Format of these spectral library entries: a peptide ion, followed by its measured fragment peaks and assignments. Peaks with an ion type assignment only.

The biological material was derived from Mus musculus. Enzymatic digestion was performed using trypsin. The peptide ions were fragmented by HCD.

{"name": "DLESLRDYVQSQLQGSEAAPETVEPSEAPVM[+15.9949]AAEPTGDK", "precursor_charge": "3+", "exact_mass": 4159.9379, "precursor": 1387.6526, "mzs": [310.14, 328.15, 517.26, 556.26, 646.31, 717.35, 758.35, 788.38, 935.42, 992.47, 1035.98, 1036.48, 1067.53, 1091.54, 1131.54, 1202.58, 1219.60, 1306.62, 1434.69, 1435.69, 1451.70, 1515.70, 1516.70, 1547.77, 1548.77, 1626.74, 1644.74, 1675.83, 1948.94, 2019.96, 2073.96], "intensities": [13, 14, 58, 36, 14, 11, 23, 11, 14, 12, 26, 42, 14, 36, 59, 21, 33, 12, 20, 20, 20, 95, 100, 26, 28, 11, 37, 32, 16, 23, 24], "assignment": ["PET-18 internal", "PET internal", "y5", "PETVE internal", "y6", "y7", "y15(2+)", "y8", "y9", "b8", "y20(2+)", "y20(2+) isotope", "y11-64", "b9", "y11", "y12", "b10", "b11", "b12", "b12 isotope", "y15-64", "y15", "y15 isotope", "b13", "b13 isotope", "y16-18", "y16", "b14", "b17", "b18", "b19-17"]}
Certainty: firm

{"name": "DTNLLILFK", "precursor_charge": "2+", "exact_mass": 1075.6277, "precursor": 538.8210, "mzs": [84.08, 86.10, 87.06, 120.08, 129.10, 147.11, 189.09, 199.07, 217.08, 294.18, 331.12, 407.27, 520.35, 633.43], "intensities": [40, 100, 28, 49, 42, 60, 87, 30, 37, 63, 33, 51, 41, 54], "assignment": ["imm K-17", "imm L/I", "imm N", "imm F", "y1-18", "y1", "a2", "b2-18", "b2", "y2", "b3", "y3", "y4", "y5"]}
Certainty: firm

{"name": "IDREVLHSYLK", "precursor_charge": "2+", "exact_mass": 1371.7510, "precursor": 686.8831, "mzs": [110.07, 129.10, 130.09, 136.08, 147.11, 260.20, 423.26, 432.24, 466.75, 475.76, 510.29, 548.28, 557.29, 572.83, 613.83, 647.35, 726.41, 863.48, 950.51, 1113.57], "intensities": [50, 60, 27, 32, 58, 43, 16, 35, 71, 100, 26, 77, 61, 32, 43, 12, 24, 24, 13, 15], "assignment": ["imm H", "y1-18", "y1-17", "imm Y", "y1", "y2", "y3", "b7(2+)", "b8-18(2+)", "b8(2+)", "y4", "b9-18(2+)", "b9(2+)", "y9(2+)", "b10(2+)", "y5", "b6", "b7", "b8", "b9"]}
Certainty: firm